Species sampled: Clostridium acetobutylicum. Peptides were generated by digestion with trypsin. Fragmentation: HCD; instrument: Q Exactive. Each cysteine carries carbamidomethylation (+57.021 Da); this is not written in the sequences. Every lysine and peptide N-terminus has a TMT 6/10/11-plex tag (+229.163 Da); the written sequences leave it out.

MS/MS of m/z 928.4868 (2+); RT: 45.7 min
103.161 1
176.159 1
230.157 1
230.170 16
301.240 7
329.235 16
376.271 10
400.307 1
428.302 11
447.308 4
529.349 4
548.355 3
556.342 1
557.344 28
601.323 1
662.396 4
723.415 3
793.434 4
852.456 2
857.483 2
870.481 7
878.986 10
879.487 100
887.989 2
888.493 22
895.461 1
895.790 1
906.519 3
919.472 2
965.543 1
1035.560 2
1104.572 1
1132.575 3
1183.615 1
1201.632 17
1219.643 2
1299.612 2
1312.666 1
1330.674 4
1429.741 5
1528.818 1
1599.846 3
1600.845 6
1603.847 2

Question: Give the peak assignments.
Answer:
| m/z | ion |
|---|---|
| 376.27 | y1 |
| 447.31 | y2 |
| 548.36 | y3 |
| 662.40 | y4 |
| 793.43 | y5 |
| 906.52 | y6 |
| 1035.56 | y7 |
| 1299.61 | y9 |
| 329.24 | b1 |
| 428.30 | b2 |
| 557.34 | b3 |
| 1104.57 | y8-H3PO4 |
| 1201.63 | y9-H3PO4 |
| 601.32 | y9-H3PO4++ |
| 1330.67 | y10-H3PO4 |
| 1429.74 | y11-H3PO4 |
| 723.42 | b5-H3PO4 |
| 852.46 | b6-H3PO4 |
| 965.54 | b7-H3PO4 |
| 301.24 | a1 |
| 400.31 | a2 |
| 529.35 | a3 |
| 879.49 | parent-H3PO4++ |
| 919.47 | parent-H2O++ |
| 230.17 | tag ion |

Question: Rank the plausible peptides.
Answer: VVEPS(+79.97)ELMNTAK
Estimated confidence: 99%

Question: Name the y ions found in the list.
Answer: y1, y2, y3, y4, y5, y6, y7 and y9.

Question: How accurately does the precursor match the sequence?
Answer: m/z (calc) = 928.4857; error = +1.2 ppm.